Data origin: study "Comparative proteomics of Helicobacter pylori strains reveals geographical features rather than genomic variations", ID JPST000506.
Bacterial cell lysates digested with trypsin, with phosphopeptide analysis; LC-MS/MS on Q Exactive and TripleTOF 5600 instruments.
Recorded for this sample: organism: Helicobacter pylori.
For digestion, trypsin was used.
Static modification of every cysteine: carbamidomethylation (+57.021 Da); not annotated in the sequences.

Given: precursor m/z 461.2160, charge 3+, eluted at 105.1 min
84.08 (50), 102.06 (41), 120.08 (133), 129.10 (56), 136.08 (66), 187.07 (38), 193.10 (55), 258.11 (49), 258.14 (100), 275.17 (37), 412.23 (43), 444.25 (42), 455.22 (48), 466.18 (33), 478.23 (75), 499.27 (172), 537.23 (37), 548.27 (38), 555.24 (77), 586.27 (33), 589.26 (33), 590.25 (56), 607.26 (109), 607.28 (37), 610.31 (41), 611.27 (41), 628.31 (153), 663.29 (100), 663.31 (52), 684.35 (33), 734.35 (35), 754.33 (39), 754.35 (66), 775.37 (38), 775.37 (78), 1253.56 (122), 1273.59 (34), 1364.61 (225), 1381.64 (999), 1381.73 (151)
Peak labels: 275.17 y2, 412.23 y3, 499.27 y4, 628.31 y5, 775.37 y6, 1253.56 y10, 478.23 b4, 607.26 b5, 754.35 b6, 129.10 y1-H2O, 258.14 y2-NH3, 611.27 y5-NH3, 589.26 b5-H2O, 590.25 b5-NH3, 455.22 precursor-H2O 3+, 1381.64 precursor, 84.08 imm. K-NH3, 102.06 imm. E, 120.08 imm. F, 136.08 imm. Y
Candidate: KGYEEFESHQK (confidence 0.99)
PTMs: none; Formula: C61H88N16O21; Share of listed intensity explained: 68%; Bond coverage: 7 of 10; From protein: 7-cyano-7-deazaguanine synthase (queC, A0A086RTZ9); Protein positions: 216-226; Organism: Helicobacter pylori